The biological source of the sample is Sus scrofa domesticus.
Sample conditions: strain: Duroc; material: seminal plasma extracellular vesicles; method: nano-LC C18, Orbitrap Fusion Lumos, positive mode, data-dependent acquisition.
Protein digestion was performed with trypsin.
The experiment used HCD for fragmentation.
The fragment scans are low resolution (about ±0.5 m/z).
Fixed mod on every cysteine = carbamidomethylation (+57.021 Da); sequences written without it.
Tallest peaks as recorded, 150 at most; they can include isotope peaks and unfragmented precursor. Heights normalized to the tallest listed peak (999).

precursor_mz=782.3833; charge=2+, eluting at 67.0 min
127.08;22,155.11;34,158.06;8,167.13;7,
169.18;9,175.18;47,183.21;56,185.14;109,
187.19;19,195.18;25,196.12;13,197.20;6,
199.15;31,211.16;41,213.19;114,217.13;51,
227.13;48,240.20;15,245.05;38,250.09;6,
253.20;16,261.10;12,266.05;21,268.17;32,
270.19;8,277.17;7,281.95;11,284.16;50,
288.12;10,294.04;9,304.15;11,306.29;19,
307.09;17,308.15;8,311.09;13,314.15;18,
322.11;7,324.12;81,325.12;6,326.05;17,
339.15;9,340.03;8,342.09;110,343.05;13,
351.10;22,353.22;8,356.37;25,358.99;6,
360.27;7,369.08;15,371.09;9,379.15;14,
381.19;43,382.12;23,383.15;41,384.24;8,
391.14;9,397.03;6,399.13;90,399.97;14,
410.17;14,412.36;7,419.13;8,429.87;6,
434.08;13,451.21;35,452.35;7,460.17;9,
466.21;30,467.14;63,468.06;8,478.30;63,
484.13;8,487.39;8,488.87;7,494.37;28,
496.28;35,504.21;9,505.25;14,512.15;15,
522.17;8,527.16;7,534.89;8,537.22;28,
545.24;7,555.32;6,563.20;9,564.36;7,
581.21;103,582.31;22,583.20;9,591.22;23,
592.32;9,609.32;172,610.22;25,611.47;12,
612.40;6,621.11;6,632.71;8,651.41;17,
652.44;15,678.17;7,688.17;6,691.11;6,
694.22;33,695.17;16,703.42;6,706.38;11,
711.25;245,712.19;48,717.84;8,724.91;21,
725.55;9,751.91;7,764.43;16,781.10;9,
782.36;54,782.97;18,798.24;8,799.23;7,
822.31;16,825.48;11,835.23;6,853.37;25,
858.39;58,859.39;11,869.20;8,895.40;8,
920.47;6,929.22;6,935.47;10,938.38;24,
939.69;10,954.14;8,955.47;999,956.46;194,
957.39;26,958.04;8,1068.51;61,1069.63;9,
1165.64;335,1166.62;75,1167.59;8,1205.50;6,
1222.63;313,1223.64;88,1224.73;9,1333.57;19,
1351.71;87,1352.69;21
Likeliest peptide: DPEGPLPFPYFER
Estimated confidence: very high, 99%
Modifications: none; Calculated mass: 1562.7405 Da; Backbone bonds with an ion: 10 of 12; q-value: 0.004; Observed mass: 1562.752 Da; Order taken from the database: P9-Y10, F11-E12
Ions assigned: 175.18 -> y1, 185.14 -> a2, 195.18 -> b2-H2O, 213.19 -> b2, 324.12 -> b3-H2O, 342.09 -> b3, 381.19 -> b4-H2O, 399.13 -> b4, 399.97 -> b4 13C, 451.21 -> y3, 452.35 -> y3 13C, 496.28 -> b5, 581.21 -> a6, 591.22 -> b6-H2O, 592.32 -> b6-H2O 13C, 609.32 -> b6, 610.22 -> b6 13C, 711.25 -> y5, 712.19 -> y5 13C, 724.91 -> y12++, 853.37 -> b8, 858.39 -> y6, 859.39 -> y6 13C, 938.38 -> y7-NH3, 955.47 -> y7, 956.46 -> y7 13C, 1068.51 -> y8, 1069.63 -> y8 13C, 1165.64 -> y9, 1166.62 -> y9 13C, 1222.63 -> y10, 1223.64 -> y10 13C, 1351.71 -> y11, 1352.69 -> y11 13C